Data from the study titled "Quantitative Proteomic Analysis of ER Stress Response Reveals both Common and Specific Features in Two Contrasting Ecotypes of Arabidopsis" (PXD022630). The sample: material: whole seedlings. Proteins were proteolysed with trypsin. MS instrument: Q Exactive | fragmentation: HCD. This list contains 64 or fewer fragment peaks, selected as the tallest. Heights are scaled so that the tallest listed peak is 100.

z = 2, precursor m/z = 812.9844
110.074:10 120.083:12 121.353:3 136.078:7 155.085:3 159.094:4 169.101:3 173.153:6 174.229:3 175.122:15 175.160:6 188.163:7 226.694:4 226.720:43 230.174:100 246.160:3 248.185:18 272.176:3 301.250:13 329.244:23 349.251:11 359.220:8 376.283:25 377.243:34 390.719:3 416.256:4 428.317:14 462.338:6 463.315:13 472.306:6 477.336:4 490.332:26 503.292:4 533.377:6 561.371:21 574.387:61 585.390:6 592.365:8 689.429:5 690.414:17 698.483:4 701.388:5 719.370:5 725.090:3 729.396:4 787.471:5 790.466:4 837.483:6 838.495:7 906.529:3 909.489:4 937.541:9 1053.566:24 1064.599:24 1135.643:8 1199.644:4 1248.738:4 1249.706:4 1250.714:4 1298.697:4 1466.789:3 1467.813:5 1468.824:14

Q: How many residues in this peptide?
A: Peptide length = 10 residues.

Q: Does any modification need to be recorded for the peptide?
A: Yes. Reportable: a TMT 6/10/11-plex tag on the N-terminus and a TMT 6/10/11-plex tag on K10.

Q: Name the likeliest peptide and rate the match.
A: [TMT6plex]-FLAPEFVESK[TMT6plex]
Estimated probability: 99%

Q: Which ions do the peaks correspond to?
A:
120.08,Imm-F
230.17,intact tag
349.25,a1
376.28,y1
377.24,b1
462.34,a2
463.32,y2
490.33,b2
533.38,a3
561.37,b3
592.37,y3
787.47,b5
838.50,y5
1064.60,y7
1135.64,y8
1248.74,y9
1249.71,b9
1250.71,b9 iso1

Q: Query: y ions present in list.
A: y1, y2, y3, y5, y7, y8 and y9.

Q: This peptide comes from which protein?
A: Uncharacterized protein F14F8_60 (F14F8_60, Q9LFV8), residues 958 to 967 (other genes whose proteins hold it: 1).

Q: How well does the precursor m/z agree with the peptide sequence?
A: The theoretical value, m/z 812.9712, yields a relative error of +16.3 ppm.

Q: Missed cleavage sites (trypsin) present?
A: None were missed.